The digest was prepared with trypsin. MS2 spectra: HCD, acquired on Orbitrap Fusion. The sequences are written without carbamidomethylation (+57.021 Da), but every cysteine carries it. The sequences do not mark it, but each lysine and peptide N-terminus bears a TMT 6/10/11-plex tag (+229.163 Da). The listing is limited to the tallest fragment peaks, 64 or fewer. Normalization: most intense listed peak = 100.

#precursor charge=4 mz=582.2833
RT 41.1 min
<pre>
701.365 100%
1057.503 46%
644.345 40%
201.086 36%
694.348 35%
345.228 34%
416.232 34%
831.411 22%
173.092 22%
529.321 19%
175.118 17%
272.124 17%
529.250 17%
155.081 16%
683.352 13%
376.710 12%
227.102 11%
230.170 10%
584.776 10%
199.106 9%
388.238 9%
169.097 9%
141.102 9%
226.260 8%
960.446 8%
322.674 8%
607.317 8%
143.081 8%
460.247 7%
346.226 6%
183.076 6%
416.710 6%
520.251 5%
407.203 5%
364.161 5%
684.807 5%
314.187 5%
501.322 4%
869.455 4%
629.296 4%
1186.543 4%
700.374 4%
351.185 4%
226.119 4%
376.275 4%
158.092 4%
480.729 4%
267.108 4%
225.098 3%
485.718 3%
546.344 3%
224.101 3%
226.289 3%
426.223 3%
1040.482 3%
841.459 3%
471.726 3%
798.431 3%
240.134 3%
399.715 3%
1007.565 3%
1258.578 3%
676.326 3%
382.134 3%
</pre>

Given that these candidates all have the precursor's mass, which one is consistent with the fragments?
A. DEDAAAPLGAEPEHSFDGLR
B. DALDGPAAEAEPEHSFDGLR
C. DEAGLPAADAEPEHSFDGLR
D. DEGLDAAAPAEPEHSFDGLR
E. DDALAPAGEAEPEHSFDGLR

Select B (DALDGPAAEAEPEHSFDGLR). The b and y ion matches total 12 for A, 17 for B, 12 for C, 13 for D and 13 for E.

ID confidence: 99%
Fragment ions: 141.10: int(PA-CO) | 143.08: int(AA) | 155.08: int(GP) | 158.09: y1-NH3 | 169.10: int(PA) | 173.09: int(AE-CO) | 175.12: y1 | 183.08: int(AE-H2O) | 199.11: int(EP-CO) | 201.09: int(AE) | 225.10: int(HS) | 226.12: int(GPA) | 227.10: int(EP) | 230.17: tag ion | 240.13: int(PAA) | 267.11: int(EH) | 272.12: int(AAE) | 345.23: y3 | 364.16: int(PEH) | 388.24: a2 | 407.20: y7-H2O^2 | 416.23: b2 | 460.25: y4 | 471.73: y8-H2O^2 | 480.73: y8^2 | 501.32: a3 | 520.25: y9-H2O^2 | 529.25: y9^2 | 529.32: b3 | 584.78: y10-H2O^2 | 607.32: y5 | 629.30: y11^2 | 644.35: b4 | 683.35: b5-H2O | 684.81: y12-H2O^2 | 694.35: y6 | 701.37: b5 | 831.41: y7 | 841.46: a7 | 869.46: b7 | 960.45: y8 | 1040.48: y9-NH3 | 1057.50: y9 | 1186.54: y10